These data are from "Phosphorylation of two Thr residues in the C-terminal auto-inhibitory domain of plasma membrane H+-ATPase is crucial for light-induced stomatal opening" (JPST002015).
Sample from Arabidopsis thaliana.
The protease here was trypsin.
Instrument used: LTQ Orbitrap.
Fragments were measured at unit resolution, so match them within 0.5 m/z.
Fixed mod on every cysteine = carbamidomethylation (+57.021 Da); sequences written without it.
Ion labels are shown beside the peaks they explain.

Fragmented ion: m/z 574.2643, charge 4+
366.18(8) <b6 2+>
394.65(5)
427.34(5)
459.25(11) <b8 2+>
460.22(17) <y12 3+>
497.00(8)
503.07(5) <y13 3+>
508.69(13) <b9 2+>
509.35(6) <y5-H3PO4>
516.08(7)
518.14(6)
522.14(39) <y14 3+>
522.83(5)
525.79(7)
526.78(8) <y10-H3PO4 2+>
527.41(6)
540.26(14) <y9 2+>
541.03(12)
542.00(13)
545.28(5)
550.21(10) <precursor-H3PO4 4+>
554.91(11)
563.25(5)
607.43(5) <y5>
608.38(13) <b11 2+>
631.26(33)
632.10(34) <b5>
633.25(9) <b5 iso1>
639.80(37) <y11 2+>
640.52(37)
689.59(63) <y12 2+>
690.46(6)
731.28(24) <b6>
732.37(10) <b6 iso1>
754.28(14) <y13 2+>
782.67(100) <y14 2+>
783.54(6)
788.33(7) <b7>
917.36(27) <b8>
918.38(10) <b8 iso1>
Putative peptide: HYSEDVGEVQASQEKPVS[Phospho]PK
Estimated confidence: leaning, 80%
Could also be: HYSEDVGEVQAS[Phospho]QEKPVSPK (doubtful, 5%)
Measured neutral mass: 2293.028 Da